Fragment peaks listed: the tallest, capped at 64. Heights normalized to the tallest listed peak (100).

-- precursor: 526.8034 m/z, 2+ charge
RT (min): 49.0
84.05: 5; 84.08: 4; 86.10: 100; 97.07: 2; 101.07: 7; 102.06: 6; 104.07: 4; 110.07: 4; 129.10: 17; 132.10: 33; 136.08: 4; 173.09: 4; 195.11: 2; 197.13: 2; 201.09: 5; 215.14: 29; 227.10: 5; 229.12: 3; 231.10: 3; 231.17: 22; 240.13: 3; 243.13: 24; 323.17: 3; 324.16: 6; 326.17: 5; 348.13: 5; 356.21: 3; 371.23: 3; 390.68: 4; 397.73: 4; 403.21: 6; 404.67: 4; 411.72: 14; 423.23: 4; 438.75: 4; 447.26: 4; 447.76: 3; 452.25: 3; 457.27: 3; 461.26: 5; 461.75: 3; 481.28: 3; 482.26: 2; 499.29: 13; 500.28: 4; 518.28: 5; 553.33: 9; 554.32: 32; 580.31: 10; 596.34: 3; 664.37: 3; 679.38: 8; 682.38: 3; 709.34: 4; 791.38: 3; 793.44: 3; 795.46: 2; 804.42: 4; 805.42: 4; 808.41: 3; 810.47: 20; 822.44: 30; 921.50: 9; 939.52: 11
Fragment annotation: {"84.05": "imm(E-18)", "84.08": "imm(K-17)", "86.10": "imm(L/I)", "102.06": "imm(E)", "132.10": "y1", "240.13": "b2-18", "324.16": "PEP internal", "371.23": "b3", "452.25": "b8-18^2+", "461.26": "b8^2+", "664.37": "y6-18", "682.38": "y6", "791.38": "b7-17", "795.46": "y7", "921.50": "b8"}
Possible peptides:
1) KELPEPNLL, probability 0.70
2) KELEPPNLL, probability 0.10
3) LETHDIIVI, probability 0.10
Observed mass: 1051.592 Da

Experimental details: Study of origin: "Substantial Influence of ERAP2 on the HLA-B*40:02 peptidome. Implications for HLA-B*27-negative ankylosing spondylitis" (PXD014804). Species of origin: Homo sapiens. A protease was not used on the sample before the peptides were measured. The peptide ions were fragmented by HCD; the mass spectrometer was Q Exactive.